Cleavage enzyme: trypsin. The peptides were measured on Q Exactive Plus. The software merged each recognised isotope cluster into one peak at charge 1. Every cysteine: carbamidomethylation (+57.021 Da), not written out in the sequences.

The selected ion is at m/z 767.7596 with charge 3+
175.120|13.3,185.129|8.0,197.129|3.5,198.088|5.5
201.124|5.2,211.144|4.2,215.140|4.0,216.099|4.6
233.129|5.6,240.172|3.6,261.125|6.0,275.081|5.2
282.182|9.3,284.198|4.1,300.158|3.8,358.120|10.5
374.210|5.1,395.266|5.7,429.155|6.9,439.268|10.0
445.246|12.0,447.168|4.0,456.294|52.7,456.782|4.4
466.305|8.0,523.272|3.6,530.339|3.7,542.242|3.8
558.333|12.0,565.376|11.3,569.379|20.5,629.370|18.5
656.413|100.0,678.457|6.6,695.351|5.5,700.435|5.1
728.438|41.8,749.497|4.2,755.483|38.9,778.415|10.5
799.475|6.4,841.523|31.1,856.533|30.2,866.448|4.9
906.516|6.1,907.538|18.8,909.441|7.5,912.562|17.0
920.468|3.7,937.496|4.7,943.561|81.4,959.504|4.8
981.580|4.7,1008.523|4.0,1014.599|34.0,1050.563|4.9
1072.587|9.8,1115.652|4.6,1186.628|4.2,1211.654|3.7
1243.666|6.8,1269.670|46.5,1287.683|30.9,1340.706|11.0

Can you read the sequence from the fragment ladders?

With m/z 767.7596 and charge 3+, the precursor has a neutral mass of 2300.257 Da.

Reading from the C-terminal end, the y series starts at water plus a proton (19.018):
y1 175.120: +156.102 = R
y ion 456.294: +281.174 = a gap (residues unknown)
y ion 569.379: +113.085 = L/I
y ion 656.413: +87.034 = S
y ion 755.483: +99.070 = V
y ion 856.533: +101.050 = T
y ion 943.561: +87.028 = S
y ion 1014.599: +71.038 = A
y ion 1115.652: +101.053 = T
Step from the final y ion to the whole peptide (MH+): 1185.61 = a gap (residues unknown)

With a proton (1.007) as the starting point, the b ladder from the N-terminus reads:
b2 261.125: +260.118 = a gap that may be L/I + M(+15.99), or P + Y (this step gives no order)
b3 374.210: +113.085 = L/I
b4 445.246: +71.036 = A
b5 558.333: +113.087 = L/I
b6 629.370: +71.037 = A
b7 728.438: +99.068 = V
b8 841.523: +113.085 = L/I
b9 912.562: +71.039 = A
b10 1072.587: +160.025 = C(+57.02)
b11 1186.628: +114.041 = N
b12 1287.683: +101.055 = T

Sequence with mass gaps: [260.118]LALAVLACNTASTVSL[281.174]R. L is written for L/I.

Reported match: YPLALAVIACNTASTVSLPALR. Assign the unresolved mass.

260.118: YP, 260.116 by calculation
281.174: PAL, 281.174 by calculation
Whole peptide: calculated 2300.256 Da, measured 2300.257.

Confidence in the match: 98%
Peak annotations:
175.120 → y1
456.294 → y4
569.379 → y5
656.413 → y6
755.483 → y7
856.533 → y8
943.561 → y9
1014.599 → y10
1115.652 → y11
261.125 → b2
374.210 → b3
445.246 → b4
558.333 → b5
629.370 → b6
728.438 → b7
841.523 → b8
912.562 → b9
1072.587 → b10
1186.628 → b11
1287.683 → b12
439.268 → y4-NH3
778.415 → y15-H2O++
1269.670 → b12-H2O
1340.706 → b13-H2O
233.129 → a2
530.339 → a5
185.129 → internal LA
198.088 → internal NT-H2O
201.124 → internal TV
211.144 → internal PL
216.099 → internal NT
275.081 → internal CN
282.182 → internal PLA
284.198 → internal LAV
395.266 → internal PLAL
447.168 → internal ACNT
466.305 → internal PLALA
565.376 → internal PLALAV